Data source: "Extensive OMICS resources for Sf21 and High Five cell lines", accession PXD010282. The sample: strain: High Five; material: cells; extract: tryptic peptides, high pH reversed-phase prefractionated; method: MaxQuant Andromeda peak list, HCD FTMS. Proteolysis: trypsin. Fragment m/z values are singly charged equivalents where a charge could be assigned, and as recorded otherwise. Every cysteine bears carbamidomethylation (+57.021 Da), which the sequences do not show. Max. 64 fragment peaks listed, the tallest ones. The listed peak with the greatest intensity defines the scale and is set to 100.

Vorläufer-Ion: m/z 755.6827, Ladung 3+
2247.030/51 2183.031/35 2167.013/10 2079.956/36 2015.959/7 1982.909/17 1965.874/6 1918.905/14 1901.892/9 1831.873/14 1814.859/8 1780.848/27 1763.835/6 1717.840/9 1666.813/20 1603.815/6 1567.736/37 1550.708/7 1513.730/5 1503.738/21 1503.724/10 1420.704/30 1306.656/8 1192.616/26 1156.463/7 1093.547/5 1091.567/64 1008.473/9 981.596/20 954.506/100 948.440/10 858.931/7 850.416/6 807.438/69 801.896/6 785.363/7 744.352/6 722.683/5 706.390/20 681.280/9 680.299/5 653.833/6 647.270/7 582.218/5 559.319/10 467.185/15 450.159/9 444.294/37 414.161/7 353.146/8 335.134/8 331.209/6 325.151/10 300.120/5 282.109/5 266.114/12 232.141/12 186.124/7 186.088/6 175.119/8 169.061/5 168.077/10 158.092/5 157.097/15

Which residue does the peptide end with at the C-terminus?
Arginine (R)

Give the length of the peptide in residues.
It contains 20 residues.

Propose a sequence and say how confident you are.
QGPSDNVM[+15.9949]NNTHFTFDLVGR (confidence 99%)

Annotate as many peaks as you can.
175.119 [y1] | 232.141 [y2] | 331.209 [y3] | 444.294 [y4] | 559.319 [y5] | 706.390 [y6] | 807.438 [y7] | 954.506 [y8] | 1091.567 [y9] | 1192.616 [y10] | 1306.656 [y11] | 653.833 [y11 2+] | 1420.704 [y12] | 1567.736 [y13] | 1666.813 [y14] | 1780.848 [y15] | 948.440 [y16 2+] | 1982.909 [y17] | 2079.956 [y18] | 186.088 [b2] | 1503.738 [y13-CH4SO] | 1550.708 [y13-NH3] | 1763.835 [y15-NH3] | 1831.873 [y16-CH4SO] | 1918.905 [y17-CH4SO] | 1965.874 [y17-NH3] | 2015.959 [y18-CH4SO] | 168.077 [b2-H2O] | 169.061 [b2-NH3] | 266.114 [b3-NH3] | 353.146 [b4-NH3] | 467.185 [b5-H2O] | 582.218 [b6-NH3] | 680.299 [b7-H2O] | 681.280 [b7-NH3] | 1156.463 [b11-H2O] | 647.270 [b12-H2O 2+] | 158.092 [a2] | 157.097 [int VG] | 282.109 [int PSD-H2O] | 300.120 [int PSD] | 414.161 [int PSDN]

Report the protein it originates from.
Saccharopine dehydrogenase-like oxidoreductase (LOC113496382, A0A7E5VSQ4, Trichoplusia ni), residues 319 to 338.

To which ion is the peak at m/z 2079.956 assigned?
m/z 2079.956 corresponds to y18, i.e. the last 18 residues (PSDNVMNNTHFTFDLVGR), charge 1+.

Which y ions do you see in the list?
y1, y2, y3, y4, y5, y6, y7, y8, y9, y10, y11, y12, y13, y14, y15, y16, y17 and y18.

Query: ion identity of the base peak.
Ion: y8. m/z: 954.506. Corresponds to the last 8 residues (FTFDLVGR), charge 1+.